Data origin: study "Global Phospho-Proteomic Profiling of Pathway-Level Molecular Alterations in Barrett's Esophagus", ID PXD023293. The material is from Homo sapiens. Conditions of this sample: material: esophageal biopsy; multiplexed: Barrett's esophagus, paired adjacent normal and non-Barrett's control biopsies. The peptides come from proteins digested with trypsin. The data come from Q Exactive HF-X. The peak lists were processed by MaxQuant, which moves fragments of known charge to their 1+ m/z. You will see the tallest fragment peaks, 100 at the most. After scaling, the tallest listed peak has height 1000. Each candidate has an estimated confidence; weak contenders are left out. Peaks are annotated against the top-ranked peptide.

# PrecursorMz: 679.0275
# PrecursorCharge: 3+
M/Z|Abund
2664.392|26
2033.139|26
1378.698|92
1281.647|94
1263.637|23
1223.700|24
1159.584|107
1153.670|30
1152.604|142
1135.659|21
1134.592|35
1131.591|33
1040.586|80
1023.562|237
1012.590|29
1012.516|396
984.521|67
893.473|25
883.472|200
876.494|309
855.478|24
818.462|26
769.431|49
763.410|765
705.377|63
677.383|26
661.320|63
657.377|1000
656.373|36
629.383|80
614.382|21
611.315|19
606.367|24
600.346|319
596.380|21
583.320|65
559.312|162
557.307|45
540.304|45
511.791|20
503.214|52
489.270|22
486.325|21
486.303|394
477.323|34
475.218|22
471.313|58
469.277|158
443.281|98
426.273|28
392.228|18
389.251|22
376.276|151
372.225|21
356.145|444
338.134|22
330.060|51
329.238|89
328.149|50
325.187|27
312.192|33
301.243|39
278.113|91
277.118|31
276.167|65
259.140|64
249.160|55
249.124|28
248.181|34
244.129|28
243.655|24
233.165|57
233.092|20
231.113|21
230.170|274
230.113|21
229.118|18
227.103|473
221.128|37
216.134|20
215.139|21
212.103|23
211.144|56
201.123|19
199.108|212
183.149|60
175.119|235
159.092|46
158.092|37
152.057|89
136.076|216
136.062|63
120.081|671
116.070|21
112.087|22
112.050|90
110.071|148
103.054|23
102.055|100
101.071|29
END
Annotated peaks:
y1 175.119
y2 276.167
y3 389.251
y4 486.303
y4^2+ 243.655
y5 600.346
y6 763.410
y7 876.494
y8 1023.562
y9 1152.604
y10 1281.647
y11 1378.698
b1 329.238
b2 443.281
b4 657.377
b6 883.472
b7 1012.516
b8 1159.584
y1-NH3 158.092
y2-NH3 259.140
y3-NH3 372.225
y4-NH3 469.277
y5-NH3 583.320
y9-H2O 1134.592
y10-H2O 1263.637
b3-H2O 540.304
a1 301.243
a4 629.383
a6 855.478
a7 984.521
a8 1131.591
int(PL-CO) 183.149
int(PE-CO) 199.108
int(PL) 211.144
int(NP) 212.103
int(LT) 215.139
int(PE) 227.103
int(EF-CO) 249.124
int(EF) 277.118
int(YN) 278.113
int(PLT) 312.192
int(NPL) 325.187
int(PEE-H2O) 338.134
int(PEE) 356.145
int(PEEF) 503.214
immonium E 102.055
immonium R-NH3 112.087
immonium F 120.081
immonium Y 136.076
intact tag 230.170
Leading candidate: [TMT6plex]-VNDVPEEFLYNPLTR
Conf.: 99%
Modifications: a TMT 6/10/11-plex tag on the N-terminus
Precursor error: -0.9 ppm
Protein match: Protein transport protein Sec24A (SEC24A, O95486)
Position in protein: 458-472